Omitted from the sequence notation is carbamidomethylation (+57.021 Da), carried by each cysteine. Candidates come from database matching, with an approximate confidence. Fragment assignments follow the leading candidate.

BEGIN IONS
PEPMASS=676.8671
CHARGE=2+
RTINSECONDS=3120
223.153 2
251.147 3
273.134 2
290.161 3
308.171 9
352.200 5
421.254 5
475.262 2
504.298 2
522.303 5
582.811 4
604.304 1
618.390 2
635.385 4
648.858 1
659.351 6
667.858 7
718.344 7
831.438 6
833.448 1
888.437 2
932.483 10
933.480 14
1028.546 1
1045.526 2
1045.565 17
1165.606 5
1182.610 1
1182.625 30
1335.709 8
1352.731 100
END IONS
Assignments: precursor 1352.731; y10 1182.625; y9 1045.565; y8 932.483; b3 308.171; precursor-H2O 2+ 667.858; y6 718.344; y7 831.438; b5 522.303; int HLT 352.200; y10-NH3 1165.606; b4 421.254; b6 635.385; y10-H2O 2+ 582.811; b3-H2O 290.161; b5-H2O 504.298; y4 475.262; y5 604.304; y9-NH3 1028.546
Best hit: GIHLTLNENSVR
Posterior probability: 99%
Modifications: none
Elemental formula: C57H97N19O19
Monoisotopic mass: 1351.7208 Da
Precursor error: -0.9 ppm
Intensity explained: 83%
Backbone bonds with an ion: 7 of 11
Species: Flavobacterium johnsoniae
Precursor neutral mass: 1351.720 Da
Termini: one end was not made by the enzyme

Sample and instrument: The sample was prepared from Flavobacterium johnsoniae. Sample details: medium: CYE medium. Cleavage enzyme: trypsin. The instrument used was timsTOF Pro.